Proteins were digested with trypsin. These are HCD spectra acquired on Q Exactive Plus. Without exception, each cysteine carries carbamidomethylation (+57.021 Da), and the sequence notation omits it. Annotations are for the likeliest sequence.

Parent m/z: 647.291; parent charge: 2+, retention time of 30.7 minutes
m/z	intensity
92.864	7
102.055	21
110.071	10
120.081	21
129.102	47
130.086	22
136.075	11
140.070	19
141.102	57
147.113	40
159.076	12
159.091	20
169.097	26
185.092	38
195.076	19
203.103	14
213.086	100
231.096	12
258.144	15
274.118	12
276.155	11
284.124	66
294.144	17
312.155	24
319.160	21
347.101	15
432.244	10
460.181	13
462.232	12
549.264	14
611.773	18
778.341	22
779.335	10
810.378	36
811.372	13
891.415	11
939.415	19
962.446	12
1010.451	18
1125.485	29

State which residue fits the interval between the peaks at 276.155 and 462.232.
The spacing comes out at 186.077. That corresponds to tryptophan (W), residue mass 186.079.

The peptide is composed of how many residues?
Length: 12 residues.

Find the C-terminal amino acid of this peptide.
Lysine [K].

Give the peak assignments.
147.113 y_1; 276.155 y_2; 462.232 y_3; 549.264 y_4; 810.378 y_7; 1125.485 y_10; 611.773 y_11^2; 169.097 b_2; 129.102 y_1-H2O; 130.086 y_1-NH3; 258.144 y_2-H2O; 141.102 a_2; 102.055 immonium E; 120.081 immonium F; 159.091 immonium W

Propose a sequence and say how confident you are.
- APEADGGFSWEK (confidence 0.99)

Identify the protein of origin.
Methionine adenosyltransferase (metK_1, A0A9W6GTY3, Methylocystis echinoides), residues 373 to 384.

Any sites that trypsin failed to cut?
No, none.

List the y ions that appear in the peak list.
y1, y2, y3, y4, y7, y10 and y11.

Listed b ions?
b2.